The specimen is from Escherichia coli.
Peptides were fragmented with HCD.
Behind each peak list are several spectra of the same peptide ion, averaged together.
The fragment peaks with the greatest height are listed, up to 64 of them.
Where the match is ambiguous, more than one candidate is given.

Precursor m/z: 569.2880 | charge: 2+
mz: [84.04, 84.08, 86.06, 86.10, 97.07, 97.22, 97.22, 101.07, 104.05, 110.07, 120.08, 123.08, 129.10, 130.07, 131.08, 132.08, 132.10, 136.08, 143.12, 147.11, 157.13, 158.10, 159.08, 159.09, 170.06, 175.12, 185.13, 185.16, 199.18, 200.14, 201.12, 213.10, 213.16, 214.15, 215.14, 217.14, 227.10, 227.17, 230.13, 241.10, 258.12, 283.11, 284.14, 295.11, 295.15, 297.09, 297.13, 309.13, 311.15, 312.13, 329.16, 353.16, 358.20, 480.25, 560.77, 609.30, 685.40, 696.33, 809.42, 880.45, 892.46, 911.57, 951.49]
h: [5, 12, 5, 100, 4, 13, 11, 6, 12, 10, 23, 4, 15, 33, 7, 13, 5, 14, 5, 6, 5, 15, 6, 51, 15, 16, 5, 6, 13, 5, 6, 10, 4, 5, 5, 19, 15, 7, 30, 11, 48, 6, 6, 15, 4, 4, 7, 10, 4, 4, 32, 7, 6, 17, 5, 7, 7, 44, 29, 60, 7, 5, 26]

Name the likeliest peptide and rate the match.
WAALSEFTGR [firm]

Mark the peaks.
{"175.12": "y1 +R", "480.25": "y4 +FTG", "609.30": "y5 +E", "696.33": "y6 +S", "809.42": "y7 +L", "880.45": "y8 +A", "951.49": "y9 +A", "258.12": "b2 +WA", "329.16": "b3 +A", "230.13": "a2", "560.77": "precursor-NH3++", "131.08": "int(TG-CO)", "157.13": "int(AL-CO)", "159.08": "int(TG)", "185.13": "int(AL)", "201.12": "int(LS)", "84.04": "Imm-E-H2O", "86.10": "Imm-L/I", "120.08": "Imm-F", "159.09": "Imm-W"}

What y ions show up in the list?
y1, y4, y5, y6, y7, y8 and y9.

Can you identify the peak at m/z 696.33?
That's y6 at m/z 696.33, in other words the last 6 residues (SEFTGR), charge 1+.